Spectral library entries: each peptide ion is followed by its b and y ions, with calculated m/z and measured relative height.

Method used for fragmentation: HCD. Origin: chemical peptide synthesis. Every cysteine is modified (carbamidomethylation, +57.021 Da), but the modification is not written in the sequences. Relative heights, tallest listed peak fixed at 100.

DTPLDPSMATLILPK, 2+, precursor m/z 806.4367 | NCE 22
1395.7916 → 3 y(13); 1368.7079 → 5 b(13); 1298.7389 → 2 y(12); 1255.6239 → 3 b(12); 1185.6548 → 11 y(11); 1070.6278 → 33 y(10); 755.5026 → 2 y(7); 698.3994 → 100 y(13)++; 542.2457 → 8 b(5); 535.8176 → 1 y(10)++;
427.2187 → 3 b(4); 357.2496 → 5 y(3); 314.1347 → 1 b(3); 244.1656 → 5 y(2); 217.0819 → 1 b(2)

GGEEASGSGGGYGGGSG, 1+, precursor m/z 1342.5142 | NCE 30
1009.3857 → 46 b(12); 899.3489 → 69 y(12); 812.3170 → 100 y(11); 755.2955 → 80 y(10); 668.2634 → 78 y(9); 611.2420 → 54 y(8); 497.1991 → 58 y(6); 444.1725 → 50 b(5); 334.1357 → 76 y(5)

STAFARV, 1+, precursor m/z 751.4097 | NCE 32
634.3307 → 100 b(6); 563.3300 → 12 y(5); 492.2929 → 14 y(4); 478.2296 → 32 b(5); 407.1925 → 59 b(4); 345.2245 → 21 y(3); 274.1874 → 16 y(2); 260.1241 → 78 b(3); 189.0870 → 12 b(2)

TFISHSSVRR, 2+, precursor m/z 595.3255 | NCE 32
1015.5320 → 34 b(9); 828.4435 → 24 y(7); 604.3525 → 19 y(5); 544.8016 → 28 y(9)++; 471.2674 → 42 y(8)++; 414.7254 → 41 y(7)++; 371.2094 → 17 y(6)++; 362.2074 → 13 b(3); 249.1234 → 84 b(2); 175.1190 → 100 y(1)

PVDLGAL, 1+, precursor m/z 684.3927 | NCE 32
553.2980 → 16 b(6); 488.2715 → 2 y(5); 482.2609 → 13 b(5); 425.2395 → 19 b(4); 373.2445 → 2 y(4); 312.1554 → 100 b(3); 260.1605 → 5 y(3); 203.1390 → 3 y(2); 197.1284 → 14 b(2); 132.1019 → 2 y(1)

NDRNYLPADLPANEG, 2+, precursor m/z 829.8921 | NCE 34
1340.6593 → 3 b(12); 1172.5695 → 26 b(10); 1059.4854 → 100 b(9); 944.4584 → 4 b(8); 883.4156 → 5 y(9); 873.4213 → 2 b(7); 776.3686 → 46 b(6); 663.2845 → 13 b(5); 600.2988 → 3 y(6); 530.2463 → 4 b(9)++;
500.2212 → 4 b(4); 487.2147 → 45 y(5); 390.1619 → 2 y(4); 386.1783 → 4 b(3); 319.1248 → 10 y(3); 205.0819 → 2 y(2)